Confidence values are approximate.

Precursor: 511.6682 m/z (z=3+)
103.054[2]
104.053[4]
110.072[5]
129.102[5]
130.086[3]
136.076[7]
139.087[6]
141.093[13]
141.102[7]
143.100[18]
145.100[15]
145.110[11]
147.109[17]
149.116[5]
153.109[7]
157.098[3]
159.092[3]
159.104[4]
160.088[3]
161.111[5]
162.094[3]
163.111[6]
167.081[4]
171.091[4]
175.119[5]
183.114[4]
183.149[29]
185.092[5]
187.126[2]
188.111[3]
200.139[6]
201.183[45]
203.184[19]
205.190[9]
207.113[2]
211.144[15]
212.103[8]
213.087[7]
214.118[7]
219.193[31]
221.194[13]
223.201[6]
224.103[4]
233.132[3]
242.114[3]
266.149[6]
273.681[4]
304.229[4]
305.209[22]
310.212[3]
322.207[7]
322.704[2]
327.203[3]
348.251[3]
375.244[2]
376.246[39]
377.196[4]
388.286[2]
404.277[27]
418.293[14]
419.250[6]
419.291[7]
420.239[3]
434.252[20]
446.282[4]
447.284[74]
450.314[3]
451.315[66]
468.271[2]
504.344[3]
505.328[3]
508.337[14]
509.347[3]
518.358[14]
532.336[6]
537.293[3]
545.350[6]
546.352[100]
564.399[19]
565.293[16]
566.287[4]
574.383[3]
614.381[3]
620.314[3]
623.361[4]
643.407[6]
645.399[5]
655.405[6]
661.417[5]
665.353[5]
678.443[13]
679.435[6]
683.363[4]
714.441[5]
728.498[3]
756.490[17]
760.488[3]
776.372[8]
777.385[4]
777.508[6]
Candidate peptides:
1. (+304.21)-AAVPIVNLK(+304.21) (99%)
Formula: C57[13C]14H125N17[15N]2O17
Theoretical neutral mass: 1531.9911 Da
Explained intensity: 40%
Bonds covered: 8 of 8
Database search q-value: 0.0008
Organism: Homo sapiens
Neutral mass: 1531.983 Da
Order not shown by the fragments: none
Fragment annotation: 451.315 y1; 564.399 y2; 678.443 y3; 777.508 y4; 376.246 b1; 447.284 b2; 546.352 b3; 643.407 b4; 756.490 b5; 661.417 y3-NH3; 760.488 y4-NH3; 348.251 a1; 419.291 a2; 518.358 a3; 728.498 a5; 310.212 int VPI; 327.203 int IVN; 305.209 whole tag

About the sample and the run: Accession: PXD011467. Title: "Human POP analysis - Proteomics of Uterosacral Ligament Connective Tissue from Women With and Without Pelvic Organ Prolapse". The sample was obtained from Homo sapiens. Sample conditions: material: uterosacral ligament connective tissue. Enzyme used for proteolysis: trypsin. MS instrument: Q Exactive.